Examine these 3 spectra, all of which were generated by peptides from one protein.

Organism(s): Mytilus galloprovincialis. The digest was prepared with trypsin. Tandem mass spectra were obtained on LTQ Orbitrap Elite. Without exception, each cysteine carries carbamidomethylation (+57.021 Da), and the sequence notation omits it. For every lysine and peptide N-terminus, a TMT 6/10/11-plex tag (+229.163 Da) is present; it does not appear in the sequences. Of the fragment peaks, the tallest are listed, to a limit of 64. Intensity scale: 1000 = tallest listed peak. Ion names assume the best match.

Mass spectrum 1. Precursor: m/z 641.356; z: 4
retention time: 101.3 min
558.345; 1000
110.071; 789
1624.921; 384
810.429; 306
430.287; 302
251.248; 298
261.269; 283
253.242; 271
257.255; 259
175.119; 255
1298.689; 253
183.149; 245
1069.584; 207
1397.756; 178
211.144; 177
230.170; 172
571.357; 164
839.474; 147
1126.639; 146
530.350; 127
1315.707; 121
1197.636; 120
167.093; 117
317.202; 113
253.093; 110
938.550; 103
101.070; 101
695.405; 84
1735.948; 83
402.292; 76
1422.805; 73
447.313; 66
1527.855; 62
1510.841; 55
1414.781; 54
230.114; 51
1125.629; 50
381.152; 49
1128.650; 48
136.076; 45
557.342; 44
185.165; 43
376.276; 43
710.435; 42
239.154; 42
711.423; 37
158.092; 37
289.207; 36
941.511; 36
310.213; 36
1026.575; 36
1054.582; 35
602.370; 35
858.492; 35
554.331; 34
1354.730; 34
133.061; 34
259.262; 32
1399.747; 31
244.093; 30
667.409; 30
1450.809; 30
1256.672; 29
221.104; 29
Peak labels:
  101.070 imm Q
  110.071 imm H
  158.092 y1-NH3
  175.119 y1
  183.149 int(PI-CO)
  211.144 int(PI)
  230.114 int(TQ)
  230.170 whole tag
  244.093 int(DQ)
  253.093 int(HD)
  289.207 a1
  310.213 int(PIV)
  317.202 b1
  381.152 int(QHD)
  402.292 a2
  430.287 b2
  530.350 a3
  554.331 y5-NH3
  558.345 b3
  571.357 y5
  667.409 a4
  695.405 b4
  710.435 y6-NH3
  810.429 b5
  839.474 y7-NH3
  938.550 y8-NH3
  1069.584 y9-NH3
  1197.636 y10-NH3
  1298.689 y11-NH3
  1315.707 y11
  1397.756 y12-NH3
  1414.781 y12
  1510.841 y13-NH3
  1527.855 y13
  1624.921 y14
  1735.948 y15-NH3
Ranking:
1) SIQHDQPIVTQMVERPTVVR, 99%

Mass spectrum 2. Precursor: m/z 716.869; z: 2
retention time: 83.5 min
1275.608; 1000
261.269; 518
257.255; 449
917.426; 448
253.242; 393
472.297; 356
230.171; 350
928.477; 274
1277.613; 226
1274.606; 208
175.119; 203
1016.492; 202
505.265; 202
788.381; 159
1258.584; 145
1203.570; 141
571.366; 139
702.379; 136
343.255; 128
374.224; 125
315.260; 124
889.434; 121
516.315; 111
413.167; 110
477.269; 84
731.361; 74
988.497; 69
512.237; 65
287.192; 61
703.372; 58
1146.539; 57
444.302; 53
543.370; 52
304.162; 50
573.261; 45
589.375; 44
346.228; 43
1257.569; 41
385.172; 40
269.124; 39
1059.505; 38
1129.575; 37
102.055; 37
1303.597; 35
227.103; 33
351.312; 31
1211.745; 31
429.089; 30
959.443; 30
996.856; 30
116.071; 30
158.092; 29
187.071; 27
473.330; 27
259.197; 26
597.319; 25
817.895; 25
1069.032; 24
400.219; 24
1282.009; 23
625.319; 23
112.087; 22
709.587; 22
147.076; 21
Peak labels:
  102.055 imm E
  112.087 imm R-NH3
  158.092 y1-NH3
  175.119 y1
  230.171 whole tag
  259.197 a1
  287.192 b1
  304.162 y2
  346.228 a2
  374.224 b2
  400.219 y3-NH3
  413.167 int(PEGE)
  477.269 a3
  505.265 b3
  512.237 int(PEGEV)
  516.315 y4
  625.319 int(PEGEVI)
  702.379 y6
  731.361 b5
  788.381 b6
  889.434 a7
  917.426 b7
  928.477 y8
  988.497 a8
  1016.492 b8
  1129.575 b9
  1146.539 y10
Ranking:
1) GSMPEGEVIER, 99%

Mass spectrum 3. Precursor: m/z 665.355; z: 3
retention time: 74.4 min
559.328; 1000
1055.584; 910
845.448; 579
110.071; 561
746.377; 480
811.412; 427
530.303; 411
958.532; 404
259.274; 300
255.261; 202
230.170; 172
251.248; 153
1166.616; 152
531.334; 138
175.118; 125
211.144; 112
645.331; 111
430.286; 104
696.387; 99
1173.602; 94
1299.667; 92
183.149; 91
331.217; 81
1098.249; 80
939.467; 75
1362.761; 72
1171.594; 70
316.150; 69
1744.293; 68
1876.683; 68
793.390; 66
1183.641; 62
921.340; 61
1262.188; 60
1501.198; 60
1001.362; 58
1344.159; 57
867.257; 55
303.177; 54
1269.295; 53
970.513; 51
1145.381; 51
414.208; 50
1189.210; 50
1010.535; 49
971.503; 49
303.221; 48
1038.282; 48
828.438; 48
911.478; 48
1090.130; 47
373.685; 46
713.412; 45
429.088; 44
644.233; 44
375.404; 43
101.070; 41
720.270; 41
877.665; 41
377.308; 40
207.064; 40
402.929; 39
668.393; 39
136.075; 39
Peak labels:
  101.070 imm Q
  110.071 imm H
  175.118 y1
  183.149 int(PL-CO)
  211.144 int(PL)
  230.170 whole tag
  303.177 y2
  303.221 a1
  316.150 int(VTD)
  331.217 b1
  414.208 y3-NH3
  430.286 b2
  530.303 y4
  531.334 a3
  559.328 b3
  645.331 y5
  668.393 a4
  696.387 b4
  746.377 y6
  811.412 b5
  845.448 y7
  911.478 a6
  939.467 b6
  958.532 y8
  1055.584 y9
  1166.616 y10-NH3
  1183.641 y10
Ranking:
1) TVEHDQPLVTDVQQR, 99%

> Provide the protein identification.
Uncharacterized protein (MGAL_10B019303, A0A8B6C9C6).

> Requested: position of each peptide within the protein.
TVEHDQPLVTDVQQR (290-304), SIQHDQPIVTQMVERPTVVR (442-461), GSMPEGEVIER (491-501).

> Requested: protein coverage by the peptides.
They cover 8% of the protein, 46 of its 602 residues.